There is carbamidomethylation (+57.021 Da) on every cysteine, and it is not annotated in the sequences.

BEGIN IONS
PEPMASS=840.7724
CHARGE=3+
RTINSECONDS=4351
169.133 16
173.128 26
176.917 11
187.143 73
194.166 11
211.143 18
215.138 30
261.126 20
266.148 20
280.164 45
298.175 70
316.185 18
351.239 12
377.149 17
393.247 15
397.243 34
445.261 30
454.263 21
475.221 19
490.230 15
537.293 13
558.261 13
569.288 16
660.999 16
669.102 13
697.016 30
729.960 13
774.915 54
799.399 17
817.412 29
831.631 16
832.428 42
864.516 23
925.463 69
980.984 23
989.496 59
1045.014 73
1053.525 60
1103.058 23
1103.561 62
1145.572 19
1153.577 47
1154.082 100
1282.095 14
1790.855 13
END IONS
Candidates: {"TLTVQQWDTFLNGVFPLDRNR": "probable, 90%"}
Modifications: none | Formula: C114H174N32O33 | Monoisotopic mass: 2519.2921 Da | Intensity explained: 61% | Backbone bonds with an ion: 9 of 20 | Observed mass: 2519.295 Da
Peak annotations: y3 = 445.261 | y9++ = 537.293 | y13++ = 774.915 | y14++ = 832.428 | y15++ = 925.463 | y16++ = 989.496 | y17++ = 1053.525 | y18++ = 1103.058 | y19++ = 1153.577 | b2 = 215.138 | b3 = 316.185 | y16-NH3++ = 980.984 | y17-NH3++ = 1045.014 | b3-H2O = 298.175 | b4-H2O = 397.243 | a2 = 187.143 | internal PL = 211.143 | y19++ 13C = 1154.082

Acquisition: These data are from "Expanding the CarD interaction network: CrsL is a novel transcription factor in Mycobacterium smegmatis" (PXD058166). Derived from Mycolicibacterium smegmatis. Recorded for this sample: material: cells; genotype: ApeB-FLAG; treatment: anhydrotetracycline induction; dose: 10 ng/mL anhydrotetracycline; time: stationary phase (24 h); medium: Middlebrook 7H9 with 0.2% glycerol and 0.05% Tween 80; extract: anti-FLAG immunoprecipitation eluate. The proteins had been digested by trypsin. Spectra were recorded on Orbitrap Fusion Lumos using HCD fragmentation.